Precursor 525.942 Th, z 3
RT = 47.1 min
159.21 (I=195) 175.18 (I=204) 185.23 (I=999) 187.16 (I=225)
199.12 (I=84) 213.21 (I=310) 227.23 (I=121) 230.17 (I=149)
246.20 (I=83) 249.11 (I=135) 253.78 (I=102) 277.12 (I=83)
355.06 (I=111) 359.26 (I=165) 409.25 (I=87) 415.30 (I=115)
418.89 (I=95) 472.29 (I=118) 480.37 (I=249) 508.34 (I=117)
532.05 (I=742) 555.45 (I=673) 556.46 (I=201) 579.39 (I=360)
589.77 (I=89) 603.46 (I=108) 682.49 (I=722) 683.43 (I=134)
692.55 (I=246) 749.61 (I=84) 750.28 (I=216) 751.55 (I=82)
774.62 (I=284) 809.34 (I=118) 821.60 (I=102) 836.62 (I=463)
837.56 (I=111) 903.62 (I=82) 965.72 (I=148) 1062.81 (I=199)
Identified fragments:
  175.18 y1 +R
  246.20 y2 +A
  359.26 y3 +L
  555.45 y5 +PV
  692.55 y6 +H
  749.61 y7 +G
  836.62 y8 +S
  418.89 y8(2+)
  965.72 y9 +E
  1062.81 y10 +P
  532.05 y10(2+)
  355.06 y10(3+)
  589.77 y11(2+) +D
  682.49 y13(2+) +GE
  213.21 b2 +VL
  185.23 a2
  556.46 y5 M+1
  837.56 y8 M+1
Peptide: VLGEDPESGHPVLAR
P(correct): 99%
PTMs: none
Elemental formula: C68H110N20O23
Matched intensity: 63%
Bonds covered: 11 of 14
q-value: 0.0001
Protein match: DNA topoisomerase 1 (topA, Q9RUL0)
Residues whose order the peaks leave open: V1-L2, G3-E4, P11-V12

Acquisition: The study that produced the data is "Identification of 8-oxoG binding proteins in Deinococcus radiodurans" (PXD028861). This sample is of Deinococcus radiodurans R1 = ATCC 13939 = DSM 20539 origin. Conditions of this sample: strain: R1 (ATCC 13939); material: whole-cell lysate; genotype: wild type; treatment: 8-oxoG-modified RNA bait; medium: TGY; time: harvested at OD600 0.8; extract: RNA affinity pull-down eluate. For digestion, trypsin was used. These are HCD spectra. Low-resolution MS/MS; allow 0.5 m/z on fragment masses.